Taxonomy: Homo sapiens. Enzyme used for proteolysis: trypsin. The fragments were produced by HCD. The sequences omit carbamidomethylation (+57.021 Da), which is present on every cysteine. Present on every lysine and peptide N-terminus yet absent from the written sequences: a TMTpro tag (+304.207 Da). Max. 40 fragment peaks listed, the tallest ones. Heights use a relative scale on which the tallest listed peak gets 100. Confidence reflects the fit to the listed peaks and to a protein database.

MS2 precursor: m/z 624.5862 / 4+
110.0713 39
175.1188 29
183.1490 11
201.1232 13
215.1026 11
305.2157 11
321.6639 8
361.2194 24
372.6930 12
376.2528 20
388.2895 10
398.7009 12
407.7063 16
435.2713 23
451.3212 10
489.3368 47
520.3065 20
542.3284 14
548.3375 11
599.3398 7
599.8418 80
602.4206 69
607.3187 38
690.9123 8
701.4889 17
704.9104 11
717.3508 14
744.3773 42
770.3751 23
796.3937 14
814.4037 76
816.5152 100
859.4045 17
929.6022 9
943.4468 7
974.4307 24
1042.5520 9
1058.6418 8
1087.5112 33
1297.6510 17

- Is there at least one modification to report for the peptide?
  None to report.

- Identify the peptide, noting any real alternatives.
  AGSMKDPLLDDHGDFIR (confidence 99%)

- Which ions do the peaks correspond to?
  b6++ at 599.8418, y6 at 744.3773, imm H at 110.0713, y5 at 607.3187, y9 at 1087.5112, y1 at 175.1188, y8 at 974.4307, y3 at 435.2713, b1 at 376.2528, b3 at 520.3065, y7 at 859.4045, y11 at 1297.6510, b5++ at 542.3284, y6++ at 372.6930, b8++ at 704.9104, int. KD at 548.3375, tag ion at 305.2157

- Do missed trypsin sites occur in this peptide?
  1 found, after K5.

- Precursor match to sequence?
  Calculation gives m/z 624.5857, hence an error of +0.9 ppm.

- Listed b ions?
  b1, b3, b5, b6 and b8.